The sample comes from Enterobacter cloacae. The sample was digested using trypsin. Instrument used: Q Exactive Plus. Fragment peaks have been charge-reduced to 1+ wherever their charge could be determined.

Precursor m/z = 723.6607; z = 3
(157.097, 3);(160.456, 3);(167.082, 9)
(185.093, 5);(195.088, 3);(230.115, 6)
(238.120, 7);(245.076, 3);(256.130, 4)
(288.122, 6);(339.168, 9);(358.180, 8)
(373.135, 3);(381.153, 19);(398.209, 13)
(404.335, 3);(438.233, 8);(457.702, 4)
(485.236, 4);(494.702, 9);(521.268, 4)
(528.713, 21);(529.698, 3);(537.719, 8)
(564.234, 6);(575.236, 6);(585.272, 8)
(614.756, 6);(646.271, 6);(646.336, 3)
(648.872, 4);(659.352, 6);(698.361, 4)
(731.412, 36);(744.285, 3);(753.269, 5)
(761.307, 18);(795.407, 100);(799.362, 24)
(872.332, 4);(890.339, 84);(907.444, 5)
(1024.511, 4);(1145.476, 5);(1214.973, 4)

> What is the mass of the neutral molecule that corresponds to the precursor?
From (m/z − 1.00728) × 3 we get 2167.960 Da.

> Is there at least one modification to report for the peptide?
Yes, specifically oxidation on M16.

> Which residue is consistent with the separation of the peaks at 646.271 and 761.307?
It works out to 115.036, which fits aspartate (D) (residue mass 115.027).

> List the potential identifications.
{"HGHNEADEPSATQPLM(+15.99)YQK": "near certain, 99%"}

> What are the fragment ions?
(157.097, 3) internal PS-28;(160.456, 3) ?;(167.082, 9) internal PS-18
(185.093, 5) internal PS;(195.088, 3) b2;(230.115, 6) internal TQ
(238.120, 7) internal PSA-18;(245.076, 3) internal DE;(256.130, 4) internal PSA
(288.122, 6) b5^2;(339.168, 9) ?;(358.180, 8) internal PLM(+15.99)
(373.135, 3) ?;(381.153, 19) b7^2;(398.209, 13) y6^2
(404.335, 3) ?;(438.233, 8) y3;(457.702, 4) ?
(485.236, 4) internal PSATQ;(494.702, 9) ?;(521.268, 4) ?
(528.713, 21) b10-18^2;(529.698, 3) ?;(537.719, 8) b10^2
(564.234, 6) b11-18^2;(575.236, 6) b5;(585.272, 8) y4
(614.756, 6) b12-18^2;(646.271, 6) b6;(646.336, 3) ?
(648.872, 4) ?;(659.352, 6) ?;(698.361, 4) y5
(731.412, 36) y6-64;(744.285, 3) ?;(753.269, 5) ?
(761.307, 18) b7;(795.407, 100) y6;(799.362, 24) ?
(872.332, 4) b8-18;(890.339, 84) b8;(907.444, 5) ?
(1024.511, 4) y8;(1145.476, 5) b11;(1214.973, 4) ?